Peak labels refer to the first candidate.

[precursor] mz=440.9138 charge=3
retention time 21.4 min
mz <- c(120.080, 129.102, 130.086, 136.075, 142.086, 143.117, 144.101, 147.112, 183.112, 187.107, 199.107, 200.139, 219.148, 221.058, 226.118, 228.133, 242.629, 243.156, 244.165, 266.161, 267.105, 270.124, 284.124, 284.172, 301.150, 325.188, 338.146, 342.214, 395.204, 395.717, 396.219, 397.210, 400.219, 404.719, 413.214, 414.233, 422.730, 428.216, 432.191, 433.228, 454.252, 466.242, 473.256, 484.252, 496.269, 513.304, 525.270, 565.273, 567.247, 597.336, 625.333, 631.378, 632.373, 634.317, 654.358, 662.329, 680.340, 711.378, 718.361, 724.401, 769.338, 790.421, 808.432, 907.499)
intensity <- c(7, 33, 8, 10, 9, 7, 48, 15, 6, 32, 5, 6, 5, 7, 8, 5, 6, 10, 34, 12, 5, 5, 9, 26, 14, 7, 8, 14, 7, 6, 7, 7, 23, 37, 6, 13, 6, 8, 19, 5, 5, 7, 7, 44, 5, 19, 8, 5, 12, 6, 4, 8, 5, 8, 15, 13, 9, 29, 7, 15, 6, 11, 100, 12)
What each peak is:
147.112  y1 +K
284.172  y2 +H
413.214  y3 +E
484.252  y4 +A
242.629  y4 2+
597.336  y5 +L
654.358  y6 +G
711.378  y7 +G
808.432  y8 +P
404.719  y8 2+
907.499  y9 +V
454.252  y9 2+
228.133  b2 +LN
414.233  b3 +K[+58.0055]
513.304  b4 +V
724.401  b7 +PGG
129.102  y1-H2O
130.086  y1-NH3
266.161  y2-H2O
395.204  y3-H2O
466.242  y4-H2O
790.421  y8-H2O
395.717  y8-H2O 2+
396.219  b3-H2O
397.210  b3-NH3
199.107  b3-NH3 2+
325.188  b6-H2O 2+
200.139  a2
301.150  int NK[+58.0055]
338.146  int AEH
400.219  int NK[+58.0055]V
525.270  int PGGLAE
Likeliest peptide: LNK[+58.0055]VPGGLAEHK (0.75); else something unlisted (0.25)
Precursor neutral mass: 1319.720 Da

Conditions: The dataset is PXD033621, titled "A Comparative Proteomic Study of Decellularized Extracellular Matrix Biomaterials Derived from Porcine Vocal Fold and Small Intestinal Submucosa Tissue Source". The biological material was derived from Sus scrofa. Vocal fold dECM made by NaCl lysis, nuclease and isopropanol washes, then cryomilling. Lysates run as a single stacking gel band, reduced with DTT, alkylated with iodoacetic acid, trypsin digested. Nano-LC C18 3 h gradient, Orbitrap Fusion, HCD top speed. Sample conditions: material: vocal fold; treatment: decellularized. Protein digestion was performed with trypsin. The data come from Orbitrap Fusion.